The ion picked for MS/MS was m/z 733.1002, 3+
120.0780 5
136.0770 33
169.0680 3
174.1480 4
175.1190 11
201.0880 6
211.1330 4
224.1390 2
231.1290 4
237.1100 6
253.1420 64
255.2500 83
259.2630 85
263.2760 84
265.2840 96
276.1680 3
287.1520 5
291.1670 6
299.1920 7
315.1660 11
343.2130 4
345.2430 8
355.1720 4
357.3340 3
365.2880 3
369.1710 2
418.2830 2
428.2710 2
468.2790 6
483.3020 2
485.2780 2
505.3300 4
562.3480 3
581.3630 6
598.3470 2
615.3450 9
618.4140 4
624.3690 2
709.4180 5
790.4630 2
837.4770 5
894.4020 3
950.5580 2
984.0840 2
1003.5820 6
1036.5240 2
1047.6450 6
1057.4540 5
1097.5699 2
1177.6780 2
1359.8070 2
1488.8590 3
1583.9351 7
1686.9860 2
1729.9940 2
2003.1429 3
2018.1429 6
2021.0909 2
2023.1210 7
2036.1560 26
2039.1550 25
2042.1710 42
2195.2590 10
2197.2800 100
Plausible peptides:
#1 (tmtpro)-YLQQLAEK(tmtpro)PLETR (very likely, 90%)
PTMs: a TMTpro tag on the N-terminus and a TMTpro tag on K8
Calculated monoisotopic mass: 2196.2763 Da
Mass error: +1.1 ppm
Bond coverage: 9 of 12
Measured neutral mass: 2196.279 Da
Stretches of unproven order: A6-E7, P9-E11
Annotation: 136.08 -> Imm-Y | 175.12 -> y1 | 276.17 -> y2 | 468.28 -> b1 | 581.36 -> b2 | 615.35 -> y5 | 624.37 -> y8^2+ | 709.42 -> b3 | 837.48 -> b4 | 950.56 -> b5 | 1003.58 -> b6-18 | 1047.65 -> y6 | 1488.86 -> y10 | 1729.99 -> y12 | 2197.28 -> parent

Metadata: The sample derives from Cricetulus griseus. Conditions of this sample: run type: fraction series; strain: CHO-K1 GS; material: cells; extract: tryptic peptides, high pH reversed-phase fraction; fraction: fraction 3. The enzyme used for digestion was trypsin. Note that the instrument was timsTOF Pro.